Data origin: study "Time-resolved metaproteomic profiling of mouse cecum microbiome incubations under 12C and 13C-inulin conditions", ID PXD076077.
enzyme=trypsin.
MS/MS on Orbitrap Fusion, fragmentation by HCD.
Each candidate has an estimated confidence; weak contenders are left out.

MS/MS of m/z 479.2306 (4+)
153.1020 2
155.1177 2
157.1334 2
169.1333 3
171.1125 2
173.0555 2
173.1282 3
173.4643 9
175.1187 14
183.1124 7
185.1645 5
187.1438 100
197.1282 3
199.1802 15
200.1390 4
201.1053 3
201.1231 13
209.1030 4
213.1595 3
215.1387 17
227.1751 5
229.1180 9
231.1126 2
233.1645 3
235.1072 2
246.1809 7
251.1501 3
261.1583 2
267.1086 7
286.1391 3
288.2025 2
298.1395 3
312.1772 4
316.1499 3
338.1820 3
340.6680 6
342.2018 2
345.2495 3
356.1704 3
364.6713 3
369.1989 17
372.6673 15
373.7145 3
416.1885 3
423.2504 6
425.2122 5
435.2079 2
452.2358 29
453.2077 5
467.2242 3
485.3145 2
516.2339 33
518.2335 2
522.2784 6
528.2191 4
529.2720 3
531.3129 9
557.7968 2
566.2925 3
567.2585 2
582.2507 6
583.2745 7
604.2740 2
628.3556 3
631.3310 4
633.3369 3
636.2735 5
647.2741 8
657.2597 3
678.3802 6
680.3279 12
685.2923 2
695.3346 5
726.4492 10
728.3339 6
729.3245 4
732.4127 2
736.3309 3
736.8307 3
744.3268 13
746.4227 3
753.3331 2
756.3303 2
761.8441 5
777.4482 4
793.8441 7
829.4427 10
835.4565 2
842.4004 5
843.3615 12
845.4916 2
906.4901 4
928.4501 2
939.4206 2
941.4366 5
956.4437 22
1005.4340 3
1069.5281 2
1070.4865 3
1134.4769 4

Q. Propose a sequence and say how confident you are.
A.
1) TLIDSLHEFNPMM(ox)GHR - 95%

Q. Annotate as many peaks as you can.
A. y1 +R = 175.12, y2 +H = 312.18, y3 +G = 369.20, y4 +M(ox) = 516.23, y5 +M = 647.27, y6 +P = 744.33, y6^2 = 372.67, y8 +FN = 1005.43, y9 +E = 1134.48, y10^2 +H = 636.27, y12^2 +SL = 736.33, y13^2 +D = 793.84, y14^3 +I = 567.26, b2 +TL = 215.14, y4-CH4SO = 452.24, y5-CH4SO = 583.27, y6-CH4SO = 680.33, y6-CH4SO^2 = 340.67, y8-CH4SO = 941.44, y9-CH4SO = 1070.49, y10-CH4SO^2 = 604.27, y13-CH4SO^2 = 761.84, b2-H2O = 197.13, a2 = 187.14, int IDS-H2O = 298.14, int IDS = 316.15, int SLH = 338.18, int LID = 342.20, int DSLH = 453.21, int SLHE = 467.22, int HEFN = 528.22, y12^2 isotope = 736.83

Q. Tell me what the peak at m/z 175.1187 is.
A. m/z 175.1187 is assigned as y1, that is, the last residue (R), charge 1+.

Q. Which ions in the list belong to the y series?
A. y1, y2, y3, y4, y5, y6, y8, y9, y10, y12, y13 and y14.

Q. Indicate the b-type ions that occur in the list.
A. b2.

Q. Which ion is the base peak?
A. Ion a2 is the peak at m/z 187.1438: the first 2 residues (TL), charge 1+, minus CO.